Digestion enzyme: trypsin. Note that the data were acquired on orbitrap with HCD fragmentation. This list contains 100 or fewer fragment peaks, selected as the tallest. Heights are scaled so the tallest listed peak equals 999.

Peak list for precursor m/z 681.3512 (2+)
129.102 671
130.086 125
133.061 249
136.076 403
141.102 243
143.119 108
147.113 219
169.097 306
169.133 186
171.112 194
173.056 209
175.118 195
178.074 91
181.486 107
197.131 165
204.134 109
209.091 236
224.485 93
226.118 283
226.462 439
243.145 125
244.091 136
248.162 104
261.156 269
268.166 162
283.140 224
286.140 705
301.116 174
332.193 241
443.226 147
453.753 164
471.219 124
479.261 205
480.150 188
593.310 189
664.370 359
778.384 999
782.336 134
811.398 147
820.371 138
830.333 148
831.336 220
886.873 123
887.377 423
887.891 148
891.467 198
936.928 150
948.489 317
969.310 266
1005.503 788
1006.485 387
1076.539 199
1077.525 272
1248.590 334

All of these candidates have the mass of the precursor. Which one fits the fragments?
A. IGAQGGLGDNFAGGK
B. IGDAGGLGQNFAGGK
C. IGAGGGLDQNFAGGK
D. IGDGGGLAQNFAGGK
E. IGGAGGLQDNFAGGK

B, IGDAGGLGQNFAGGK.

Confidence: strong
Fragment matches:
y8: 778.384
y11: 1005.503
b3: 286.140
y1-H2O: 129.102
y14: 1248.590
y10: 948.489
y3: 261.156
y4: 332.193
y1: 147.113
y5: 479.261
y12: 1076.539
y9: 891.467
b2: 171.112
y6: 593.310
int GDAG: 301.116
a6: 443.226
int GDA: 244.091
y1-NH3: 130.086
y3-H2O: 243.145
b6: 471.219
y2: 204.134
a2: 143.119